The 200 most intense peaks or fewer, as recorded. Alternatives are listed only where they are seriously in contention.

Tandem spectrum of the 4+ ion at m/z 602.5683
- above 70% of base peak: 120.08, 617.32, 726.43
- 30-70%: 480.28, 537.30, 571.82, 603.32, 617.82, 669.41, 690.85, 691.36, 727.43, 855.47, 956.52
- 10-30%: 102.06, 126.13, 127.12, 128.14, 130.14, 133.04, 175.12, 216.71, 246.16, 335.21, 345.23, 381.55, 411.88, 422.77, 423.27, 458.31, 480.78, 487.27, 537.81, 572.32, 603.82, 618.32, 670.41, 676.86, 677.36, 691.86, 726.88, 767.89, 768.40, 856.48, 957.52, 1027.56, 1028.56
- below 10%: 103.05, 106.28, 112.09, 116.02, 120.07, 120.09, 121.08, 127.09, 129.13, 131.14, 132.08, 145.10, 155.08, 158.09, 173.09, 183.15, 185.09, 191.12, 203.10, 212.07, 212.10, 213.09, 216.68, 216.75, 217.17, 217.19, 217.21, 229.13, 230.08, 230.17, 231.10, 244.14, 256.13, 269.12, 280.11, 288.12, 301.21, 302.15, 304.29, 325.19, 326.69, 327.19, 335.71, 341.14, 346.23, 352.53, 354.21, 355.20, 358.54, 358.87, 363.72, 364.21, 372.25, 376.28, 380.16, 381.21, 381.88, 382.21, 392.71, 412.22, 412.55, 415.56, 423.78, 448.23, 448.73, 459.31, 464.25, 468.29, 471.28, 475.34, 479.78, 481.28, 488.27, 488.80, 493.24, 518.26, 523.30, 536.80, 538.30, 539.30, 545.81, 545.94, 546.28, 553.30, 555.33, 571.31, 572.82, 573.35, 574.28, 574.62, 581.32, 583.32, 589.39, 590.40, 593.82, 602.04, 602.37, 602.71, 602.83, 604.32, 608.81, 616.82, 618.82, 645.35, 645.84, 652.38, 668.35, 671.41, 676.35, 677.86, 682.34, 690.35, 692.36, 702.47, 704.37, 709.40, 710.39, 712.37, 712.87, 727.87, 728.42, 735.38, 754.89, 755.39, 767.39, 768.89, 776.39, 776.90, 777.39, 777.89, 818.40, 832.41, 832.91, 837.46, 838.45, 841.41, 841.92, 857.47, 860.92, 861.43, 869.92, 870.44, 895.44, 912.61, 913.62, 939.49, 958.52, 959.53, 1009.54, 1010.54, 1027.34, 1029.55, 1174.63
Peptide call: (+229.16)-AADK(+229.16)DNC(+57.02)FATEGPNLVAR - 0.99
Calculated monoisotopic mass: 2406.2367 Da; Precursor mass error: +3.1 ppm; Share of listed intensity explained: 70%; Bonds covered: 16 of 17; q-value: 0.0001; Source protein: Albumin (Alb, P02770); Protein positions: 585-602; Species: Rattus norvegicus; Precursor neutral mass: 2406.244 Da
Matched peaks: 175.12 = y1 | 246.16 = y2 | 345.23 = y3 | 458.31 = y4 | 669.41 = y6 | 335.21 = y6^2 | 726.43 = y7 | 363.72 = y7^2 | 855.47 = y8 | 956.52 = y9 | 1027.56 = y10 | 1174.63 = y11 | 301.21 = b1 | 372.25 = b2 | 487.27 = b3 | 422.77 = b4^2 | 480.28 = b5^2 | 537.30 = b6^2 | 617.32 = b7^2 | 690.85 = b8^2 | 776.90 = b10^2 | 841.41 = b11^2 | 158.09 = y1-NH3 | 229.13 = y2-NH3 | 555.33 = y5-NH3 | 652.38 = y6-NH3 | 326.69 = y6-NH3^2 | 709.40 = y7-NH3 | 355.20 = y7-NH3^2 | 837.46 = y8-H2O | 939.49 = y9-NH3 | 1009.54 = y10-H2O | 471.28 = b5-H2O^2 | 608.81 = b7-NH3^2 | 682.34 = b8-NH3^2 | 767.89 = b10-H2O^2 | 832.41 = b11-H2O^2 | 860.92 = b12-H2O^2 | 127.09 = int. GP-CO | 145.10 = int. AT-CO | 155.08 = int. GP | 173.09 = int. AT | 203.10 = int. TE-CO | 212.10 = int. PN | 213.09 = int. TE-H2O | 230.08 = int. DN | 231.10 = int. TE | 269.12 = int. GPN | 288.12 = int. TEG | 325.19 = int. PNL | 382.21 = int. GPNL | 102.06 = imm. E | 112.09 = imm. R-NH3 | 120.08 = imm. F | 133.04 = imm. C(cam) | 230.17 = tag ion | 126.13 = reporter ion | 127.12 = reporter ion | 128.14 = reporter ion | 129.13 = reporter ion | 130.14 = reporter ion | 131.14 = reporter ion | 121.08 = imm. F M+1 | 327.19 = y6-NH3^2 M+1 | 335.71 = y6^2 M+1 | 346.23 = y3 M+1 | 423.27 = b4^2 M+1 | 459.31 = y4 M+1 | 480.78 = b5^2 M+1 | 481.28 = b5^2 M+2 | 488.27 = b3 M+1 | 537.81 = b6^2 M+1 | 538.30 = b6^2 M+2 | 617.82 = b7^2 M+1 | 618.32 = b7^2 M+2 | 618.82 = b7^2 M+3 | 670.41 = y6 M+1 | 671.41 = y6 M+2 | 691.36 = b8^2 M+1 | 691.86 = b8^2 M+2 | 692.36 = b8^2 M+3 | 727.43 = y7 M+1 | 768.40 = b10-H2O^2 M+1 | 777.39 = b10^2 M+1 | 777.89 = b10^2 M+2 | 832.91 = b11-H2O^2 M+1 | 841.92 = b11^2 M+1 | 856.48 = y8 M+1 | 857.47 = y8 M+2 | 861.43 = b12-H2O^2 M+1 | 957.52 = y9 M+1 | 958.52 = y9 M+2 | 1010.54 = y10-H2O M+1 | 1028.56 = y10 M+1 | 1029.55 = y10 M+2

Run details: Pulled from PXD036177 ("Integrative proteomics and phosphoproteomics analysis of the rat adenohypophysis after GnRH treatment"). The sample was taken from Rattus norvegicus. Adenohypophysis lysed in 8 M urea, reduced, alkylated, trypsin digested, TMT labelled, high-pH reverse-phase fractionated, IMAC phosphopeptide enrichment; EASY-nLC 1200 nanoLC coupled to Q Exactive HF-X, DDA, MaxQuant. The sample: material: adenohypophysis; multiplexed conditions: negative control and GnRH (gonadorelin) treated. The sample was digested using trypsin. Acquired with HCD fragmentation.